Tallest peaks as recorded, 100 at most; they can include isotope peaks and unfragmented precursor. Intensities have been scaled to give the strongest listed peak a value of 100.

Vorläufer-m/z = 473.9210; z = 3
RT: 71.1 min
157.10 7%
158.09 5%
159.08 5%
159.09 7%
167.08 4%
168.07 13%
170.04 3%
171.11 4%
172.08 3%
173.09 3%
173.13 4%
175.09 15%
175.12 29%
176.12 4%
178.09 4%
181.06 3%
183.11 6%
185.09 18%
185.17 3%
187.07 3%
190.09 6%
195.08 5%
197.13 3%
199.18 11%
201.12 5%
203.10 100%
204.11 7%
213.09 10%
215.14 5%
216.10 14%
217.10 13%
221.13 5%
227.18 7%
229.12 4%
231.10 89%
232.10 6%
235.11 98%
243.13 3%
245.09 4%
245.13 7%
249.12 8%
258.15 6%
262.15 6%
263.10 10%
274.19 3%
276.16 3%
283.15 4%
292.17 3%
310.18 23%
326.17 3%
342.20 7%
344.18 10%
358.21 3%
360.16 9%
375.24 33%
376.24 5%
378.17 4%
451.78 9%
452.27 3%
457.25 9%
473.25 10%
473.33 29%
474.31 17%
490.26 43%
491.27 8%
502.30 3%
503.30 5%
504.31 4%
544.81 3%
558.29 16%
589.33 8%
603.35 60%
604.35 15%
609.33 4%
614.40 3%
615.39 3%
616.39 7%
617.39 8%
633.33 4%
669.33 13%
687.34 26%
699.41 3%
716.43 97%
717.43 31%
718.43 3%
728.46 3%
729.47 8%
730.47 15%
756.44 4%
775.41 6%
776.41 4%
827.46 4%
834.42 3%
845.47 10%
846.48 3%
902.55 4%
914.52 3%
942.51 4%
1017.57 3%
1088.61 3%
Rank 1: TTEADLRPLFEK
Estimated confidence: probable
Other candidates: none
Modifications: none | Formula: C63H102N16O21 | Monoisotopic mass: 1418.7405 Da | Mass error: +0.4 ppm | Bond coverage: 5 of 11 | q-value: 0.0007 | Organism: Bombyx mori | Neutral mass: 1418.741 Da | Order taken from the database: L6-F10, E11-K12
Peak annotations: 185.09 [b2-18], 203.10 [b2], 204.11 [b2 M+1], 258.15 [y2-18], 276.16 [y2], 451.78 [y7^2+], 490.26 [b9-18^2+], 544.81 [y9^2+], 609.33 [y10^2+], 902.55 [y7], 1017.57 [y8], 1088.61 [y9]
Looks chimeric with: TELLDLSR, charge 2, m/z 473.76; its peaks: 175.12 [y1], 231.10 [b2], 262.15 [y2], 344.18 [b3], 375.24 [y3], 603.35 [y5], 716.43 [y6], 845.47 [y7]

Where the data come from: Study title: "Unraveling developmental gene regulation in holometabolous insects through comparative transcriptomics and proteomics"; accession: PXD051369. The sample material stems from Bombyx mori. Cryo-milled whole animals lysed in LDS/DTT, short NuPAGE gel run, in-gel trypsin digestion, C18 StageTips; 50 cm C18 nanoLC, Orbitrap Exploris 480, positive mode, top-20 DDA; MaxQuant LFQ. Conditions of this sample: material: whole animal; time: pupa, day 3 post-pupation; stage: pupa. The proteins were cleaved with trypsin. Run on Orbitrap Exploris 480, fragmented with HCD.